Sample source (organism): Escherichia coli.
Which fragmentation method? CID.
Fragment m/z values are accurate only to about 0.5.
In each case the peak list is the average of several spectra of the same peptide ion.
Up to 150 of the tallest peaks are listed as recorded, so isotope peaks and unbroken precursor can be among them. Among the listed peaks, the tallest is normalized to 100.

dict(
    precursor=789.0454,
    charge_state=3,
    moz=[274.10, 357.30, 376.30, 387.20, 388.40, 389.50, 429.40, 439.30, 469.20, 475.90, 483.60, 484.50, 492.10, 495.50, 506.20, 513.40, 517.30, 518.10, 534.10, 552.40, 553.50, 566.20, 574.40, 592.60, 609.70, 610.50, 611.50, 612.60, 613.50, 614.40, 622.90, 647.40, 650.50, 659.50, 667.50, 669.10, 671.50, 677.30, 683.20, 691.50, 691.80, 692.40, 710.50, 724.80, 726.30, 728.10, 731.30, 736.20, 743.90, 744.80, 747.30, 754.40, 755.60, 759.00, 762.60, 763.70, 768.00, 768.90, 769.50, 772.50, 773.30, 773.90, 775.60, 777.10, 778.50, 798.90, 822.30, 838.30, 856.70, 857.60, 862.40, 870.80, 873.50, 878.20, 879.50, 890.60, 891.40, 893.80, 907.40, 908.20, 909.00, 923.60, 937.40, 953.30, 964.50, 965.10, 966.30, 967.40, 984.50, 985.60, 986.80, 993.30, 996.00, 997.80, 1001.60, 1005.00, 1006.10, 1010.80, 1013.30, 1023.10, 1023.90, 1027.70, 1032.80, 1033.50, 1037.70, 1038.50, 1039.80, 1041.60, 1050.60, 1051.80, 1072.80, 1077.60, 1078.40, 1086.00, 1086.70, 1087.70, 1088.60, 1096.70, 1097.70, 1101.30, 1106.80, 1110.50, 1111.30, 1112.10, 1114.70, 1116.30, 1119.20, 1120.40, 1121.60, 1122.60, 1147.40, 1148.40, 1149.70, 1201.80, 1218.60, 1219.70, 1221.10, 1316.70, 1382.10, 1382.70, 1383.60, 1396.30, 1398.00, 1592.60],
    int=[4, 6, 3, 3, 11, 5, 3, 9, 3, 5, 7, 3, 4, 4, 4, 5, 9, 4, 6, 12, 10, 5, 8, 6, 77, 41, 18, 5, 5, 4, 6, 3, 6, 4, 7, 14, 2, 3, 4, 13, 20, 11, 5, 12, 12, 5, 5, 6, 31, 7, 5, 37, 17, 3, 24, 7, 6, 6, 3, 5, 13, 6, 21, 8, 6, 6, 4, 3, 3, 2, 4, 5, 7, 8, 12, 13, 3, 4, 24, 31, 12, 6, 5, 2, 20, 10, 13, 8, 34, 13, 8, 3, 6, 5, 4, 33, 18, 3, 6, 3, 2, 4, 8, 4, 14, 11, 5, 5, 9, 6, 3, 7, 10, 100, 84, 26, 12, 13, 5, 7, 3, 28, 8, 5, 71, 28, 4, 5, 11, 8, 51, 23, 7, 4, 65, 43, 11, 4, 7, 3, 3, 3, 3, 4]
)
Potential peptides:
- HGPFLGC[Carbamidomethyl]SQYPAC[Carbamidomethyl]DYVRPLK (confidence 99%)
Formula: C106H157N29O29S2; Calculated mass: 2364.1143 Da; Matched intensity: 43%
Explained peaks:
1086.00  y18++
609.70  y10++
1114.70  y19++
1218.60  y10+
1147.40  b10+
1219.70  y10+ isotope
984.50  b9+
1005.00  b17++
1110.50  b19++
907.40  y15++
1148.40  b10+ isotope
775.60  y6+
691.80  y11++
1037.70  y17++
985.60  b9+ isotope
890.60  y7+
552.40  b5+
724.80  y18+++
388.40  y6++
1121.60  y9+
1050.60  y8+
439.30  b4+
574.40  b10++
1122.60  y9+ isotope
357.30  y3+
798.90  y13++
622.90  b11++
513.40  y4+
891.40  y7+ isotope
769.50  b7+